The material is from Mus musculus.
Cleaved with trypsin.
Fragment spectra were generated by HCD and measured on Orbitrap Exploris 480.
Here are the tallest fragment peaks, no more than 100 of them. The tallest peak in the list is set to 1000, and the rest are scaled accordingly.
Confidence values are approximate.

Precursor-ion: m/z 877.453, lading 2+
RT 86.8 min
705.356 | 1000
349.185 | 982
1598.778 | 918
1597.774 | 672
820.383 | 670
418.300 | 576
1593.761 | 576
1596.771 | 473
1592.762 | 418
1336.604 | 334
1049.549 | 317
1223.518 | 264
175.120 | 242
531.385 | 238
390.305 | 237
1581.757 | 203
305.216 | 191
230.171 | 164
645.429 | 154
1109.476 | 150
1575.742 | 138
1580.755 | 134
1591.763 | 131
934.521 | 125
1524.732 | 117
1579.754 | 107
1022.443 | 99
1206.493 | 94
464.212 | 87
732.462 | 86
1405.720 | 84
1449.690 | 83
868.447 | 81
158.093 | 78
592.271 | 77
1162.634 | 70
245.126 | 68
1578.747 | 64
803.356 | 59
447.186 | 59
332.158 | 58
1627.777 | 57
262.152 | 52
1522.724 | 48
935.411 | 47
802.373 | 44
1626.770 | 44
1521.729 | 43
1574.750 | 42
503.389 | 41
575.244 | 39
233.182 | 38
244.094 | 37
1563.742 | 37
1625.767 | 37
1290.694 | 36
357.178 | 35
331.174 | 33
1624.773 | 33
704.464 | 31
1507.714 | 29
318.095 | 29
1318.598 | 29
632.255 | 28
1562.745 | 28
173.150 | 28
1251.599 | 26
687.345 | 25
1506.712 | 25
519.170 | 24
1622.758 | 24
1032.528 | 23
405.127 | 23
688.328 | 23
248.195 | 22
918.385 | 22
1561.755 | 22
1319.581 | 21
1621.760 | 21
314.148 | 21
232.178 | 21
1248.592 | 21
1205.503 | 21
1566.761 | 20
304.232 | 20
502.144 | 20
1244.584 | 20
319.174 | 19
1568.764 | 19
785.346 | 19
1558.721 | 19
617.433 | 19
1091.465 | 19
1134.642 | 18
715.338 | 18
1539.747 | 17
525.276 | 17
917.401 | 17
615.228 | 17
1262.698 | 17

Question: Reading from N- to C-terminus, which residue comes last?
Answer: R = arginine.

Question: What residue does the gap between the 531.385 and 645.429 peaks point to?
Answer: The spacing of 114.044 matches asparagine (N), whose residue mass is 114.043.

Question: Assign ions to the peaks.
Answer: y(1)-NH3 158.093, y(1) 175.120, internal-QD 244.094, y(2)-NH3 245.126, y(2) 262.152, whole tag 305.216, internal-SDD 318.095, y(3)-H2O 331.174, y(3)-NH3 332.158, y(3) 349.185, internal-DLQ 357.178, a(1) 390.305, internal-SSDD 405.127, b(1) 418.300, y(4)-NH3 447.186, y(4) 464.212, a(2) 503.389, b(2) 531.385, y(5)-NH3 575.244, y(5) 592.271, a(3) 617.433, b(3) 645.429, y(6)-H2O 687.345, y(6)-NH3 688.328, a(4) 704.464, y(6) 705.356, b(4) 732.462, y(7)-H2O 802.373, y(7)-NH3 803.356, y(7) 820.383, precursor-H2O++ 868.447, y(8)-H2O 917.401, y(8)-NH3 918.385, b(6) 934.521, y(8) 935.411, y(9) 1022.443, b(7)-NH3 1032.528, b(7) 1049.549, y(10)-H2O 1091.465, y(10) 1109.476, a(8) 1134.642, b(8) 1162.634, y(11)-H2O 1205.503, y(11)-NH3 1206.493, y(11) 1223.518, a(9) 1262.698, b(9) 1290.694, y(12)-H2O 1318.598, y(12)-NH3 1319.581, y(12) 1336.604, b(10) 1405.720, b(12)-NH3 1562.745, b(12)-NH3 isotope 1563.742

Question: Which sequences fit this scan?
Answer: {"(tmtpro)-LINSSDDLQDSSR": "99%"}

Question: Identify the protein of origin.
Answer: Myotubularin-related protein 12 (Mtmr12, Q80TA6), residues 598 to 610.

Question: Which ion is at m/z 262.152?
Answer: The ion observed at m/z 262.152 is y(2). It represents the last 2 residues (SR), charge 1+.

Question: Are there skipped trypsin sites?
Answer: None.

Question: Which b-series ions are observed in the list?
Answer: b1, b2, b3, b4, b6, b7, b8, b9 and b10.